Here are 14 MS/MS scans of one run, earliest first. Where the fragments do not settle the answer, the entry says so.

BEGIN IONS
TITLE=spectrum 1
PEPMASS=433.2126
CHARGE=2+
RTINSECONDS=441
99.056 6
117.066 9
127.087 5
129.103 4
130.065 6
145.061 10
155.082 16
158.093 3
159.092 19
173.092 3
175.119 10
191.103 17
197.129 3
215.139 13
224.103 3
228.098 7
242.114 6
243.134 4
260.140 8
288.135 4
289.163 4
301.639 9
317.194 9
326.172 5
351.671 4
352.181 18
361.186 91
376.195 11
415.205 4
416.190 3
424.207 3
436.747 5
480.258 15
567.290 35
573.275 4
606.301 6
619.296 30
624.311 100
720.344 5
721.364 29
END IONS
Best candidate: GSPGSYAAR
Probability correct: 99%
Lower-ranked matches: n/a
Theoretical neutral mass: 864.4090 Da
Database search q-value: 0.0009
Order not fixed by the main ion series: G1-S2
What each peak is: 624.311 [y6]; 361.186 [y7++]; 567.290 [y5]; 721.364 [y7]; 352.181 [y7-H2O++]; 155.082 [internal-PG]; 480.258 [y4]; 175.119 [y1]; 145.061 [b2]; 317.194 [y3]; 117.066 [a2]; 606.301 [y6-H2O]; 242.114 [b3]; 127.087 [internal-PG-CO]; 158.093 [y1-NH3]; 224.103 [b3-H2O]; 424.207 [precursor-H2O++]

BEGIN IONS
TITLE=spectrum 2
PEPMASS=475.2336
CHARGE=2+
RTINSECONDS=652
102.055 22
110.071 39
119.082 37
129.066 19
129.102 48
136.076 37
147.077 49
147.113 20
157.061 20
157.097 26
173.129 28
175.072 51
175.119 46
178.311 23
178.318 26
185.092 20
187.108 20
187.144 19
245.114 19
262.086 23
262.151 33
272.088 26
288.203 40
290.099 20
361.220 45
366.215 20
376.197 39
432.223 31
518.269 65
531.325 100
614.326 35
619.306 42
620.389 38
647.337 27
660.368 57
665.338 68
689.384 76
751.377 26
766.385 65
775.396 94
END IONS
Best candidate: SGSVIDQ[+0.9840]SR
Probability correct: 40%
Lower-ranked matches: SSGVIDQ[+0.9840]SR, probability 15%
What each peak is (first sequence): 175.119 [y1]; 619.306 [y5]; 262.151 [y2]

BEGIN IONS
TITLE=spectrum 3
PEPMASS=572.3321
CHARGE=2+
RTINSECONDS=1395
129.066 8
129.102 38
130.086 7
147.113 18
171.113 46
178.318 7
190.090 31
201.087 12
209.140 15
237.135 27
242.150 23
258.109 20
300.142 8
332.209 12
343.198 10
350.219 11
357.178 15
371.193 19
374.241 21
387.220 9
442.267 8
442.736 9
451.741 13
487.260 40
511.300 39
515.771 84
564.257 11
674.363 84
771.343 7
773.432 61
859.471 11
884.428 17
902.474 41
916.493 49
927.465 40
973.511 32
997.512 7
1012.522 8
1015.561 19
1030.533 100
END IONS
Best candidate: KVGPGLTLC[+57.0215]AK
Probability correct: 90%
Lower-ranked matches: n/a
Theoretical neutral mass: 1142.6482 Da
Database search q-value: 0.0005
Order not fixed by the main ion series: P4-A10
What each peak is: 916.493 [y9]; 129.102 [y1-H2O]; 1015.561 [y10]; 147.113 [y1]; 859.471 [y8]; 130.086 [y1-NH3]

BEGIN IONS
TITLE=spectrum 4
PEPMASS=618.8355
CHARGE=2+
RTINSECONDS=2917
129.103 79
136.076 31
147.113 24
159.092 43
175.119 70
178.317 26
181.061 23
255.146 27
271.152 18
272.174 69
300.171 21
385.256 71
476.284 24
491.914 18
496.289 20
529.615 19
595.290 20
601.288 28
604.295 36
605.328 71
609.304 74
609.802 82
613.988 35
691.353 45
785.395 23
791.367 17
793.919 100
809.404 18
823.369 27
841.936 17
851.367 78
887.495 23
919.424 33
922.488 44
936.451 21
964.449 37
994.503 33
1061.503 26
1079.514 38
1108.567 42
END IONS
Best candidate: KWIQEYLEK
Probability correct: 85%
Lower-ranked matches: n/a
Theoretical neutral mass: 1235.6550 Da
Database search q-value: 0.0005
Order not fixed by the main ion series: Q4-E8
What each peak is: 129.103 [y1-H2O]; 922.488 [y7]; 159.092 [immonium W]; 1108.567 [y8]; 136.076 [immonium Y]; 147.113 [y1]; 809.404 [y6]

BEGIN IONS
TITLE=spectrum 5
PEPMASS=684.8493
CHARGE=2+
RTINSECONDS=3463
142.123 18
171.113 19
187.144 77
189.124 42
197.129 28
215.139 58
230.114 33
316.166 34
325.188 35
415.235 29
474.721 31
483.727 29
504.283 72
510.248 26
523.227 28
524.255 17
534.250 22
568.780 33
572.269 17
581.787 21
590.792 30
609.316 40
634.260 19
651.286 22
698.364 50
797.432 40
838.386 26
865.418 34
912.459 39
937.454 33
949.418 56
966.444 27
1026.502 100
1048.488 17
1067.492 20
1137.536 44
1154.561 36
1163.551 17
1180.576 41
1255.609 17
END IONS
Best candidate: LTQNDVGHPFAVA
Probability correct: 99%
Lower-ranked matches: n/a
Theoretical neutral mass: 1367.6834 Da
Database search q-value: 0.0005
Order not fixed by the main ion series: G7-H8, P9-A11, V12-A13
What each peak is: 1026.502 [y10]; 187.144 [a2]; 504.283 [y5]; 215.139 [b2]; 698.364 [y7]; 1137.536 [y11-NH3]; 189.124 [y2]; 1180.576 [b11]; 797.432 [y8]; 912.459 [y9]; 1154.561 [y11]; 325.188 [b3-H2O]; 316.166 [internal-PFA]; 865.418 [b8]; 230.114 [internal-TQ]; 568.780 [y11-H2O++]; 590.792 [b11++]; 415.235 [internal-PFAV]; 197.129 [b2-H2O]; 581.787 [b11-H2O++]; 171.113 [y2-H2O]; 1163.551 [b11-NH3]; 1255.609 [y12]; 572.269 [b5]

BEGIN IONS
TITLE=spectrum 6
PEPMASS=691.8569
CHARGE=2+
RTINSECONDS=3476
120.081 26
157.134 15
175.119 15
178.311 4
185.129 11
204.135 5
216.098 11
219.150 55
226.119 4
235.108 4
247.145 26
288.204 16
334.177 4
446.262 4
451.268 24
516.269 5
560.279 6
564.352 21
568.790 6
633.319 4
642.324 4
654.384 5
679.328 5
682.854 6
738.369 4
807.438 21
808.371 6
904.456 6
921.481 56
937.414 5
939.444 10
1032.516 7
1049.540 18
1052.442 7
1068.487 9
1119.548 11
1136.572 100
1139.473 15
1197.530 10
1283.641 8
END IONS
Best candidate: VFSQNNELYLR
Probability correct: 99%
Lower-ranked matches: n/a
Theoretical neutral mass: 1381.6990 Da
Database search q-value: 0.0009
Order not fixed by the main ion series: N6-E7
What each peak is: 1136.572 [y9]; 921.481 [y7]; 219.150 [a2]; 120.081 [immonium F]; 247.145 [b2]; 451.268 [y3]; 564.352 [y4]; 807.438 [y6]; 1049.540 [y8]; 288.204 [y2]; 175.119 [y1]; 216.098 [internal-SQ]; 1119.548 [y9-NH3]; 1283.641 [y10]; 1032.516 [y8-NH3]; 904.456 [y7-NH3]; 560.279 [y9-NH3++]; 568.790 [y9++]; 682.854 [precursor-H2O++]; 516.269 [y8-H2O++]; 642.324 [y10++]; 633.319 [y10-H2O++]; 235.108 [internal-FS]; 334.177 [b3]

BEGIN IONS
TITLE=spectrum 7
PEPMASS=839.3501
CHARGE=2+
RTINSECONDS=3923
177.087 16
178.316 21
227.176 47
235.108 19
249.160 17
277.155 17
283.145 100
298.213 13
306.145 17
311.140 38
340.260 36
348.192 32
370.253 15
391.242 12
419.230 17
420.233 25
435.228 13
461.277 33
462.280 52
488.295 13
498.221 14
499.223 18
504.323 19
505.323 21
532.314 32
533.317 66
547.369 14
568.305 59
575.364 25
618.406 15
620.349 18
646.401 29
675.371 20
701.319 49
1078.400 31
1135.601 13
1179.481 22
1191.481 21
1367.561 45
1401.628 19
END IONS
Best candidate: YFSTTEDYDHEITG
Probability correct: 60%
Lower-ranked matches: n/a
What each peak is: 283.145 [a2]; 1367.561 [y12]; 311.140 [b2]; 1179.481 [y10]; 499.223 [b4]; 177.087 [y2]

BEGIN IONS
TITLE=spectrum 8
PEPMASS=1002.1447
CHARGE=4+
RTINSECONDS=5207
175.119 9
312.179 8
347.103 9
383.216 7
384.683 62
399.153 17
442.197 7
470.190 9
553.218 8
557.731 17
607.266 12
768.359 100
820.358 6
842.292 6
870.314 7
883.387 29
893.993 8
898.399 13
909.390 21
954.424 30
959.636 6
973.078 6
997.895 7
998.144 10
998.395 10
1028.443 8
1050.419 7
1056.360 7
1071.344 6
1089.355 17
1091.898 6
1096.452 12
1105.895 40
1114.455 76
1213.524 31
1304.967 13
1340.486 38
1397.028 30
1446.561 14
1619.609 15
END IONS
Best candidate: GDGWHC[+57.0215]EC[+57.0215]SPGSC[+57.0215]GPGLDC[+57.0215]VPEGDALVC[+57.0215]ADPC[+57.0215]QAHR and a sodium ion in place of a proton (+21.982 Da), position not fixed by the fragments
Probability correct: 40%
Lower-ranked matches: n/a
What each peak is: 768.359 [y6]; 1114.455 [y9]; 384.683 [y6++]; 1105.895 [b20++]; 1340.486 [b25++]; 1213.524 [y10]; 1397.028 [b26++]; 954.424 [y8]; 883.387 [y7]; 1089.355 [b9]; 557.731 [y9++]; 399.153 [internal-PEGD]; 1619.609 [b30++]; 1446.561 [b27++]; 1304.967 [b24++]; 898.399 [y16++]; 1096.452 [y19++]; 607.266 [y10++]; 998.395 [precursor-NH3++++ M+2]; 998.144 [precursor-NH3++++ M+1]; 175.119 [y1]; 347.103 [internal-C[+57.0215]AD]; 470.190 [internal-PEGDA]; 553.218 [b5]; 312.179 [y2]; 997.895 [precursor-NH3++++]; 1056.360 [b19++]; 442.197 [y7++]; 383.216 [y3]; 842.292 [b7]; 820.358 [y22+++]; 973.078 [y27+++]; 1071.344 [b9-H2O]

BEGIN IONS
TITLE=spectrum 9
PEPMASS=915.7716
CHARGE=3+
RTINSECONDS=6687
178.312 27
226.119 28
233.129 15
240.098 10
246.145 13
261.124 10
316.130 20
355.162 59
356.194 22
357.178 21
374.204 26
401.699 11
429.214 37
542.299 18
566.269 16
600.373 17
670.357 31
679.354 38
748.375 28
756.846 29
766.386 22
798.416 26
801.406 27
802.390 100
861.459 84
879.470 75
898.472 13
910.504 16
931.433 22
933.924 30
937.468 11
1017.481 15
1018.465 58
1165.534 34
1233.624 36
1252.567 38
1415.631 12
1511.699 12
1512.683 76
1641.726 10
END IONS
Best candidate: NHNSLLSLPQEPYSFSEPAQQ[+0.9840]AMR
Probability correct: 45%
Lower-ranked matches: NHNSLLSLPQEPYSFSEPAQ[+0.9840]QAMR, probability 45%
What each peak is (first sequence): 802.390 [y7]; 861.459 [b8-H2O]; 1512.683 [y13]; 879.470 [b8]; 355.162 [internal-PQE]; 1018.465 [y9]; 1252.567 [y11]; 679.354 [b6]; 1233.624 [b11]; 1165.534 [y10]; 933.924 [y16++]; 756.846 [y13++]; 226.119 [internal-PQ]; 748.375 [b7-H2O]; 766.386 [b7]; 931.433 [y8]; 566.269 [b5]; 233.129 [internal-PY-CO]; 1415.631 [y12]; 401.699 [y7++]; 261.124 [internal-PY]; 1641.726 [y14]

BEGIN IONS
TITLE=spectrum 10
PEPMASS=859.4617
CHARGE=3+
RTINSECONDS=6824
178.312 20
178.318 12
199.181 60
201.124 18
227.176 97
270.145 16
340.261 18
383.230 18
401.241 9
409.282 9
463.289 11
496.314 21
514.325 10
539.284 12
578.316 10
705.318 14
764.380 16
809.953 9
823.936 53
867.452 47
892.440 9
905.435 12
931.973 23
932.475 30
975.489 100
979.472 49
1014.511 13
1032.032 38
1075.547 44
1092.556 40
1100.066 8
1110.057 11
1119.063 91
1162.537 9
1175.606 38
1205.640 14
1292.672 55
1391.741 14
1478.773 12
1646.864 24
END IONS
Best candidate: LLISSLSESPASVSILSQADN[+0.9840]TSKK
Probability correct: 98%
Lower-ranked matches: n/a
Theoretical neutral mass: 2575.3592 Da
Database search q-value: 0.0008
Order not fixed by the main ion series: P10-A11, A19-D20, T22-K25
What each peak is: 975.489 [y19++]; 227.176 [b2]; 1119.063 [y22++]; 199.181 [a2]; 1292.672 [y12]; 823.936 [y16++]; 979.472 [y9]; 867.452 [y17++]; 1075.547 [y21++]; 1092.556 [y10]; 1032.032 [y20++]; 1175.606 [y23++]; 932.475 [y18++ M+1]; 1646.864 [y16]; 931.973 [y18++]; 496.314 [b5-H2O]; 201.124 [internal-IS]; 340.261 [b3]; 764.380 [y7]; 1205.640 [y11]; 1391.741 [y13]; 1478.773 [y14]; 463.289 [y4]; 1110.057 [y22-H2O++]; 514.325 [b5]; 578.316 [y5]; 892.440 [y8]; 401.241 [internal-LISS]; 409.282 [b4-H2O]

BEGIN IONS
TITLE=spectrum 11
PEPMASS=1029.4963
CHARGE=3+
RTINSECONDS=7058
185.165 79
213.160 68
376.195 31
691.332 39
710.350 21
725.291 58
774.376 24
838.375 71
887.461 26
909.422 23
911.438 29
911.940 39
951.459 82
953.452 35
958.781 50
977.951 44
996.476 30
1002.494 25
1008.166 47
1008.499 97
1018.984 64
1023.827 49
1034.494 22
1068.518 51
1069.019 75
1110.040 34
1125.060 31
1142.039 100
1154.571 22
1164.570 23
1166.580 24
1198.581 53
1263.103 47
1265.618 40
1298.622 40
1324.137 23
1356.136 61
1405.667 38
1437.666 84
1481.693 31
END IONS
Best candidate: no peptide assigned

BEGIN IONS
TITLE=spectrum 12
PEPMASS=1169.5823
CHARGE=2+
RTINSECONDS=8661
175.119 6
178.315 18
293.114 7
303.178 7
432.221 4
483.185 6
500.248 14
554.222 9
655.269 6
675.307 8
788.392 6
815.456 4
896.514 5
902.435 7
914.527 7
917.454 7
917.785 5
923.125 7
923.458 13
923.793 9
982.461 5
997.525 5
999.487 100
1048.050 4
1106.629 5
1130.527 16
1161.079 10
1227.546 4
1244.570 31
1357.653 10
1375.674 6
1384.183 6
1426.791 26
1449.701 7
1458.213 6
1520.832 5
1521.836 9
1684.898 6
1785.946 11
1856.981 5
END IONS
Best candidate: N[+0.9840]ETHATYSNTLYLADEIIIR
Probability correct: 45%
Lower-ranked matches: n/a
What each peak is: 1161.079 [precursor-NH3++]; 554.222 [b5]; 175.119 [y1]; 655.269 [b6]; 483.185 [b4]; 1520.832 [y13]

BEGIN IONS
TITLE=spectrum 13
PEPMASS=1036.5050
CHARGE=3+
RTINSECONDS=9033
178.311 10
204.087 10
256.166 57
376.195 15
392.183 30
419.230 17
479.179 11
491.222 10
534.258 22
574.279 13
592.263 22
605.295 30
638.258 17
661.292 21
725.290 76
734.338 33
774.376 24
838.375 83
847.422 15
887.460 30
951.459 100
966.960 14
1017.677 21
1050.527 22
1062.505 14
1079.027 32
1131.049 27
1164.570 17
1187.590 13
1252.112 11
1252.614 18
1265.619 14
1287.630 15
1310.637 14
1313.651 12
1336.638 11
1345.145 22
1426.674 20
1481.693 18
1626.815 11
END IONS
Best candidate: [+43.0058]-VLYDAEISQIHQSVTDTNVILSM[+15.9949]DNSR
Probability correct: 85%
Lower-ranked matches: n/a
Theoretical neutral mass: 3106.4877 Da
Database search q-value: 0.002
Order not fixed by the main ion series: V1-L2, S8-Q9, H11-V14, T15-D16, N25-R27
What each peak is: 951.459 [y8]; 838.375 [y7]; 725.290 [y6]; 256.166 [b2]; 734.338 [b6]; 1079.027 [b19++]; 887.460 [y8-CH4SO]; 392.183 [internal-LYD]; 605.295 [b5]; 1131.049 [y20++]; 774.376 [y7-CH4SO]; 1050.527 [y9]; 534.258 [b4]; 1345.145 [y24++]; 661.292 [y6-CH4SO]; 1426.674 [y25++]; 1252.614 [y22++ M+1]; 1481.693 [y13]; 419.230 [b3]; 638.258 [y5]; 1164.570 [y10]; 847.422 [b7]; 1287.630 [y23++]; 376.195 [y3]; 1265.619 [y11]; 966.960 [y17++]; 1062.505 [b9]; 574.279 [y10-NH3++]; 1187.590 [y21++]; 479.179 [internal-YDAE]; 1336.638 [y24-NH3++]; 1252.112 [y22++]; 1626.815 [b14]; 491.222 [y4]

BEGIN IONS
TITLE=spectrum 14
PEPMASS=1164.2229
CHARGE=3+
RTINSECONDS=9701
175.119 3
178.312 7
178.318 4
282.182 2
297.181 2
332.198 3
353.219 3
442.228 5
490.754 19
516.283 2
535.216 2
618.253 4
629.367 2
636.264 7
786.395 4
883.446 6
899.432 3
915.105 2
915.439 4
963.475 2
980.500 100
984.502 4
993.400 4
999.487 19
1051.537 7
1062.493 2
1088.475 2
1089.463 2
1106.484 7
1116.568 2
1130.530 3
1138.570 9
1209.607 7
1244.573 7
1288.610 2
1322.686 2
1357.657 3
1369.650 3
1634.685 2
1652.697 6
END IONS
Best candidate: YNQETPMEIC[+57.0215]LN[+0.9840]GTPALAYLASAPPPLC[+57.0215]PSGR selected as M+1
Probability correct: 90%
Lower-ranked matches: n/a
Theoretical neutral mass: 3488.6414 Da
Order not fixed by the main ion series: Y1-E4, P6-E8, C10-T14, P15-Y19, P26-G31
What each peak is: 980.500 [y9]; 490.754 [y9++]; 1138.570 [y11]; 636.264 [b5]; 1106.484 [b9]; 1051.537 [y10]; 1209.607 [y12]; 883.446 [y8]; 1652.697 [b14]; 442.228 [y8++]; 618.253 [b5-H2O]; 786.395 [y7]; 993.400 [b8]; 175.119 [y1]; 353.219 [internal-PALA]; 282.182 [internal-PAL]; 1089.463 [b9-NH3]; 629.367 [internal-PALAYL]; 1634.685 [b14-H2O]; 1088.475 [b9-H2O]; 963.475 [y9-NH3]; 535.216 [b4]; 516.283 [internal-PALAY]; 1322.686 [y13]

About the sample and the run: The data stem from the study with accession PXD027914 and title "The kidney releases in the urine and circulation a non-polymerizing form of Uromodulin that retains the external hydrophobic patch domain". The origin of the sample is Homo sapiens. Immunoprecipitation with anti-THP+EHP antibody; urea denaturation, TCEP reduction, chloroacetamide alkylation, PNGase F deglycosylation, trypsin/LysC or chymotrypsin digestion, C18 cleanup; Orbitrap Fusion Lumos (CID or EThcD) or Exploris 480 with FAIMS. Enzyme: trypsin. Spectra were acquired by HCD fragmentation.